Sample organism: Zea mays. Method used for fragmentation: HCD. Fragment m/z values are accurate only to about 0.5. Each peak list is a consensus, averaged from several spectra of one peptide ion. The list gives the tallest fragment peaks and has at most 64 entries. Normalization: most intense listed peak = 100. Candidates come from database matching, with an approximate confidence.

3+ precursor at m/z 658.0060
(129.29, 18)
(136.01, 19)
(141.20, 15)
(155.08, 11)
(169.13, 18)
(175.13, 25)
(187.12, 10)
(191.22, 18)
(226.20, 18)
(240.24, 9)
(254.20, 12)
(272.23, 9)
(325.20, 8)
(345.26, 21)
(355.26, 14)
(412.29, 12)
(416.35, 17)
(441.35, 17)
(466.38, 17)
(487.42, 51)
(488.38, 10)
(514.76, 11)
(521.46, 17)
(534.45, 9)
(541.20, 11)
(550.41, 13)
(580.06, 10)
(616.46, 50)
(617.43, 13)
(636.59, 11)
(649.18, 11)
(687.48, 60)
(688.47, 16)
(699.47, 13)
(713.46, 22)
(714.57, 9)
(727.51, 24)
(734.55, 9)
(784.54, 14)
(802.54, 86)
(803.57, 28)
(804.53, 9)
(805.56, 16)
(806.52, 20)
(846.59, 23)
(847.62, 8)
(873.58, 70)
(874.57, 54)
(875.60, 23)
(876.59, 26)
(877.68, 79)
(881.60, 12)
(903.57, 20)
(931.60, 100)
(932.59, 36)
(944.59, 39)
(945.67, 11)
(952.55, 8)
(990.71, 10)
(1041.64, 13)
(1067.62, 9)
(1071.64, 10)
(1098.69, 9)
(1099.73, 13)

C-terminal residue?
Arginine, symbol R.

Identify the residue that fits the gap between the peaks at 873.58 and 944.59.
A gap of 71.01 fits alanine (A), residue mass 71.04.

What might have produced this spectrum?
FAPRPSAFGPAADAEAAAVR
Match confidence: very high, 99%

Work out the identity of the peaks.
175.13 [y1], 345.26 [y3], 416.35 [y4], 487.42 [y5], 616.46 [y6], 687.48 [y7], 802.54 [y8], 873.58 [y9], 944.59 [y10], 1041.64 [y11], 521.46 [y11²⁺], 1098.69 [y12], 877.68 [y18²⁺], 727.51 [b7], 931.60 [b9], 466.38 [b9²⁺], 1099.73 [b11], 784.54 [y8-H2O], 734.55 [b15-H2O²⁺], 805.56 [b17-H2O²⁺], 191.22 [a2], 699.47 [a7], 846.59 [a8], 903.57 [a9], 488.38 [y5 M+1], 617.43 [y6 M+1], 688.47 [y7 M+1], 803.57 [y8 M+1], 932.59 [b9 M+1], 945.67 [y10 M+1]

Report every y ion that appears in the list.
y1, y3, y4, y5, y6, y7, y8, y9, y10, y11, y12 and y18.